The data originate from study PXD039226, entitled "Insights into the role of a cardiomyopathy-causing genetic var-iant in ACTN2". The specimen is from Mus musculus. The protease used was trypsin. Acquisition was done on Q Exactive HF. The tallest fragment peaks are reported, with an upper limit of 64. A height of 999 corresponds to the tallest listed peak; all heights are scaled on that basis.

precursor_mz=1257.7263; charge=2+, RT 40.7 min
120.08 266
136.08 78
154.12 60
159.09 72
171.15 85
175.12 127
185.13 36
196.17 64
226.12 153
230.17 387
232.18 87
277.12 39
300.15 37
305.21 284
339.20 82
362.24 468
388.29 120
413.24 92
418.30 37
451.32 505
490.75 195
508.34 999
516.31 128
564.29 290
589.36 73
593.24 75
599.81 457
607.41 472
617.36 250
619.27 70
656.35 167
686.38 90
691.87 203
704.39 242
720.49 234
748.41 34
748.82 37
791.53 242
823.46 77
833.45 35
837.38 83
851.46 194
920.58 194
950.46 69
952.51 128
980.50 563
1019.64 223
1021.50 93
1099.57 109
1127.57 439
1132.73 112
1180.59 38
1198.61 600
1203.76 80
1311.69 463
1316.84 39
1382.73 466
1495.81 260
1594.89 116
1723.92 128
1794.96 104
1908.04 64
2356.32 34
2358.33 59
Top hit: (tmtpro)-GPGTSFEFALAIVEALVGK(tmtpro)
Reliability: very strong, 99%
Chemical formula: C105[13C]14H190N22[15N]4O32; Mass error: -0.4 ppm; Backbone bonds with an ion: 17 of 18; From protein: Parkinson disease protein 7 homolog (Park7, Q99LX0); Observed mass: 2513.438 Da; Order not shown by the fragments: P2-G3
Annotation:
mz,ion
120.08,imm. F
185.13,internal AL
277.12,internal FE
300.15,internal VEA
305.21,tag ion
362.24,b1
413.24,internal AIVE
451.32,y1
508.34,y2
516.31,b3
589.36,a4
607.41,y3
617.36,b4
619.27,internal PGTSFE
686.38,b5-H2O
704.39,b5
720.49,y4
791.53,y5
823.46,a6
833.45,b6-H2O
851.46,b6
920.58,y6
952.51,a7
980.50,b7
1019.64,y7
1099.57,a8
1127.57,b8
1132.73,y8
1180.59,b9-H2O
1198.61,b9
1203.76,y9
1311.69,b10
1316.84,y10
1382.73,b11
1495.81,b12
1594.89,b13
1723.92,b14
1794.96,b15
1908.04,b16